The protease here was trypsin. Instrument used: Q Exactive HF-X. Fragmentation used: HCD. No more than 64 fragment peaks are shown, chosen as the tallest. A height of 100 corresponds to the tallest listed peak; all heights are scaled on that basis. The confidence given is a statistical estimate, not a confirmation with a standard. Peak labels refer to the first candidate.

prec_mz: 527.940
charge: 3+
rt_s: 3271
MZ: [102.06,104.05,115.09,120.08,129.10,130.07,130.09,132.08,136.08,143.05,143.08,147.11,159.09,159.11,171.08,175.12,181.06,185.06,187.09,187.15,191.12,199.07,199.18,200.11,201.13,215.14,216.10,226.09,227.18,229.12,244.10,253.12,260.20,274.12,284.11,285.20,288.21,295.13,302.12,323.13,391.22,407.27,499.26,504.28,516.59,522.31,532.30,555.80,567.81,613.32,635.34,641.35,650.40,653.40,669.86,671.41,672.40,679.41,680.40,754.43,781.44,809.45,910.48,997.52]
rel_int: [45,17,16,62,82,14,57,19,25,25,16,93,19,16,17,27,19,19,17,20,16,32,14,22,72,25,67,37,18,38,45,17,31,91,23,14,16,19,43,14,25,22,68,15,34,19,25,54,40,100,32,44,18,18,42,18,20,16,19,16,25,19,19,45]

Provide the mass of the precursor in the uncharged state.
M = (m/z − 1.00728) × 3 = 1580.798 Da.

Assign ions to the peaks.
y1 +K	147.11
y2 +I	260.20
y3 +F	407.27
y5 +KD	650.40
y6 +M	781.44
y6²⁺	391.22
y7 +E	910.48
y8 +S	997.52
y8²⁺	499.26
y9²⁺ +L	555.80
y10²⁺ +D	613.32
y11²⁺ +L	669.86
b2 +NE	244.10
y1-H2O	129.10
y1-NH3	130.09
y4-H2O	504.28
b2-H2O	226.09
a2	216.10
internal LS	201.13
internal LD	229.12
E immonium	102.06
M immonium	104.05
F immonium	120.08

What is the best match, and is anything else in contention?
  NELDLSEMKDFIK: firm

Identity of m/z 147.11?
m/z 147.11 is due to y1, that is, the last residue (K), charge 1+.